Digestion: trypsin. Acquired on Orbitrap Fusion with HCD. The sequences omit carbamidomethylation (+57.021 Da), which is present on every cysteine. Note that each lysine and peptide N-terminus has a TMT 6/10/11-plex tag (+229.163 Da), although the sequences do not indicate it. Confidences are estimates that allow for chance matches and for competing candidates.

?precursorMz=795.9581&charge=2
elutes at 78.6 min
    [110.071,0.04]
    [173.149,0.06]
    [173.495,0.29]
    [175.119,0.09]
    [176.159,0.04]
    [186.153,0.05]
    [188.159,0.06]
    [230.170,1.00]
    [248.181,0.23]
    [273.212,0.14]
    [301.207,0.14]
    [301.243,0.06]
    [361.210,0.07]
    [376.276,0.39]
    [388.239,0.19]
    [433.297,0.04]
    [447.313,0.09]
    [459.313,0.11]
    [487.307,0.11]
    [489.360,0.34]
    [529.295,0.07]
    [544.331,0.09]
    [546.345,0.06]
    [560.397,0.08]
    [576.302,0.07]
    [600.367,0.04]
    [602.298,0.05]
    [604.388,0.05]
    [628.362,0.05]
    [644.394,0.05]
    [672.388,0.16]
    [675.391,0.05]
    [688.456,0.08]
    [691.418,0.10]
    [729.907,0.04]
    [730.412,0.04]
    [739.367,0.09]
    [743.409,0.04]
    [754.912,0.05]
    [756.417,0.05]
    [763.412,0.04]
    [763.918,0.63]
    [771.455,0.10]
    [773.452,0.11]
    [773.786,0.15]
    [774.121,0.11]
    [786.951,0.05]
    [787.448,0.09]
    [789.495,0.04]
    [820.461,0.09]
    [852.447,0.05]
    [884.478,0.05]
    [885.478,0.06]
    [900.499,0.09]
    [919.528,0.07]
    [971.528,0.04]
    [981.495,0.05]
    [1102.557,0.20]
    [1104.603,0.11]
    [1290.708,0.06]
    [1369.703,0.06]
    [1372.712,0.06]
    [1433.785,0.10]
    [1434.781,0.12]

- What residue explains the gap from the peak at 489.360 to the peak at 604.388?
  Peak-to-peak difference 115.028; matches aspartate (D), residue mass 115.027.

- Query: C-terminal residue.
  Lysine (K)

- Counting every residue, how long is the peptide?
  Length: 11 residues.

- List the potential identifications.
  ASVGQVESDLK
Conf.: 0.99
Other candidates: none

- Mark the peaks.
  cleaved tag (230.170) | a1 (273.212) | b1 (301.207) | y1 (376.276) | b2 (388.239) | a3 (459.313) | b3 (487.307) | y2 (489.360) | b4 (544.331) | y3 (604.388) | a5 (644.394) | b5 (672.388) | y4 (691.418) | b6 (771.455) | precursor-H2O++ (786.951) | precursor-NH3++ (787.448) | y5 (820.461) | b7 (900.499) | y6 (919.528) | b9 (1102.557) | y8 (1104.603) | y10 (1290.708)

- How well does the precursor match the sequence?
  Theory gives m/z 795.9588; the error is then -0.9 ppm.

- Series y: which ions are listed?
  y1, y2, y3, y4, y5, y6, y8 and y10.

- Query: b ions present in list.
  b1, b2, b3, b4, b5, b6, b7 and b9.